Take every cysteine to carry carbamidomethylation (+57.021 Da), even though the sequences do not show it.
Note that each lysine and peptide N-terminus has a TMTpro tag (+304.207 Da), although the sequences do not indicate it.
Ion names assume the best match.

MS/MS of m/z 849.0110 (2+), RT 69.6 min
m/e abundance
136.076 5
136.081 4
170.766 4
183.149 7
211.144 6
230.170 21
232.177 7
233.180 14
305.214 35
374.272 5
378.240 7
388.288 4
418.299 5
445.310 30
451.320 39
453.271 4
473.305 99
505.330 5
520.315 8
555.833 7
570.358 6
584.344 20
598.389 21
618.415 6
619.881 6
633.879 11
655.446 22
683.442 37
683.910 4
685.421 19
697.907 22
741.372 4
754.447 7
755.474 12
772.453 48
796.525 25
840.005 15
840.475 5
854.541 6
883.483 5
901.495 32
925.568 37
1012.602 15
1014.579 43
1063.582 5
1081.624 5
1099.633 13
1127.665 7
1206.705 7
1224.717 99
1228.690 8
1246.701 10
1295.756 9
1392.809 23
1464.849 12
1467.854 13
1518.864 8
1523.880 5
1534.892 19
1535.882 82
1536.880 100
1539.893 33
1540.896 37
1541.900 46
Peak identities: 451.320 (y1) | 598.389 (y2) | 685.421 (y3) | 772.453 (y4) | 901.495 (y5) | 1014.579 (y6) | 1127.665 (y7) | 1224.717 (y8) | 1295.756 (y9) | 473.305 (b2) | 570.358 (b3) | 683.442 (b4) | 796.525 (b5) | 925.568 (b6) | 1012.602 (b7) | 1099.633 (b8) | 1246.701 (b9) | 754.447 (y4-H2O) | 883.483 (y5-H2O) | 1206.705 (y8-H2O) | 1081.624 (b8-H2O) | 1228.690 (b9-H2O) | 374.272 (a1) | 445.310 (a2) | 655.446 (a4) | 840.005 (parent-H2O^2) | 183.149 (PI-CO internal) | 211.144 (PI internal) | 453.271 (PILE internal) | 305.214 (tag ion)
Sequence: PAPILESSFK
Certainty: 99%
Elemental formula: C67[13C]14H131N13[15N]4O21
Calculated monoisotopic mass: 1696.0057 Da
Mass error: +1.1 ppm
Intensity explained: 56%
Bonds covered: 9 of 9
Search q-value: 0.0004
Protein: AP-3 complex subunit beta-2 (Ap3b2, Q9JME5)
Position in protein: 608-617
Species: Mus musculus
Measured neutral mass: 1696.007 Da

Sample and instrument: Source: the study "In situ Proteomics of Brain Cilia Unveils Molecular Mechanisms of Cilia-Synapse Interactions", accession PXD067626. The sample was taken from Mus musculus. Sample conditions: extract: streptavidin-enriched biotinylated proteins; fraction: fraction 8. Enzyme: trypsin. Tandem mass spectra were obtained by HCD.